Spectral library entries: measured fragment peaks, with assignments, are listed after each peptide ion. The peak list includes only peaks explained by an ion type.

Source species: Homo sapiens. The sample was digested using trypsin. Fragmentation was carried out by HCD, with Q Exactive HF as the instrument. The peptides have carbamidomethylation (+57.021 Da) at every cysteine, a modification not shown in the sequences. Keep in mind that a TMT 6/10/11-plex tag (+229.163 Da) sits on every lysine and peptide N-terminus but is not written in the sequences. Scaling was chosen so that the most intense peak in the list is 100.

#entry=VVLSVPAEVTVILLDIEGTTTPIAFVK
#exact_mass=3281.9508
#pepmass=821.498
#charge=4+
mz | RA | label
----- | ----- | -----
727.491 | 100 | b5
298.140 | 47 | int. PAE
376.276 | 45 | y1
709.481 | 39 | b5-H2O
693.450 | 37 | y4
903.586 | 36 | y6
622.413 | 35 | y3
628.423 | 34 | b4
475.344 | 31 | y2
183.149 | 21 | int. PI-CO
603.869 | 21 | y9 2+
610.413 | 19 | b4-H2O
169.097 | 17 | int. PA
1024.624 | 17 | b8
201.123 | 15 | int. LS
230.170 | 15 | cleaved tag
541.391 | 13 | b3
282.181 | 13 | int. PIA
895.581 | 12 | b7
211.144 | 11 | int. PI
342.202 | 10 | int. LLD
428.307 | 9 | b2
329.239 | 8 | b1
1206.730 | 8 | y9
183.113 | 7 | int. LS-H2O
141.102 | 7 | int. PA-CO
397.208 | 7 | int. VPAE
699.497 | 7 | a5
227.175 | 7 | int. IL
199.181 | 7 | int. IL-CO
229.118 | 7 | int. EV
806.534 | 6 | y5
120.081 | 5 | immonium F
455.286 | 4 | int. ILLD
1004.635 | 4 | y7
211.108 | 4 | int. EV-H2O
429.250 | 4 | int. PIAF
314.207 | 4 | int. TVI
498.256 | 4 | int. PAEVT
243.134 | 4 | int. IE
173.129 | 4 | int. LS-CO
1123.693 | 3 | b9
358.161 | 3 | int. DIE
427.291 | 3 | int. TVIL
213.160 | 3 | int. VL
//
Confidence in the match: near certain

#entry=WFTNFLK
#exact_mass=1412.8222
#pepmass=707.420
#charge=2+
mz | RA | label
----- | ----- | -----
230.170 | 100 | cleaved tag
120.081 | 44 | immonium F
376.276 | 28 | y1
159.092 | 12 | immonium W
416.250 | 11 | b1
778.409 | 7 | b4
489.360 | 6 | y2
388.255 | 6 | a1
563.318 | 4 | b2
636.429 | 4 | y3
897.482 | 4 | a5
925.477 | 4 | b5
998.586 | 3 | y6
664.366 | 3 | b3
851.521 | 3 | y5
750.471 | 3 | y4
535.324 | 3 | a2
363.166 | 3 | int. FTN
//
Confidence in the match: near certain

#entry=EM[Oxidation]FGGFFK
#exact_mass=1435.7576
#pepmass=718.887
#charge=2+
mz | RA | label
----- | ----- | -----
230.170 | 100 | cleaved tag
686.887 | 37 | precursor-CH4SO 2+
359.213 | 29 | b1
376.276 | 27 | y1
331.218 | 24 | a1
120.081 | 16 | immonium F
523.345 | 13 | y2
784.456 | 13 | y5
442.250 | 12 | b2-CH4SO
703.362 | 11 | b5-CH4SO
1014.564 | 11 | y7-CH4SO
850.430 | 10 | b6-CH4SO
931.524 | 10 | y6
710.404 | 9 | y4-NH3
646.340 | 7 | b4-CH4SO
727.435 | 7 | y4
670.412 | 5 | y3
589.319 | 5 | b3-CH4SO
997.498 | 5 | b7-CH4SO
//
Confidence in the match: near certain

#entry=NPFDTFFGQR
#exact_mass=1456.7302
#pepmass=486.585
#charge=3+
mz | RA | label
----- | ----- | -----
344.213 | 100 | b1
120.081 | 96 | immonium F
230.170 | 40 | cleaved tag
507.268 | 34 | y4
703.362 | 31 | b4
360.199 | 21 | y3
175.119 | 18 | y1
316.218 | 15 | a1
654.336 | 10 | y5
588.335 | 8 | b3
441.266 | 8 | b2
755.384 | 7 | y6
786.399 | 7 | b5-H2O
158.093 | 6 | y1-NH3
343.173 | 6 | y3-NH3
186.087 | 6 | int. GQ
490.242 | 6 | y4-NH3
870.411 | 5 | y7
560.340 | 5 | a3
804.410 | 5 | b5
286.151 | 4 | y2-NH3
852.402 | 3 | y7-H2O
112.087 | 3 | immonium R-NH3
360.156 | 3 | int. PFD
333.156 | 2 | int. FGQ
776.414 | 2 | a5
//
Confidence in the match: near certain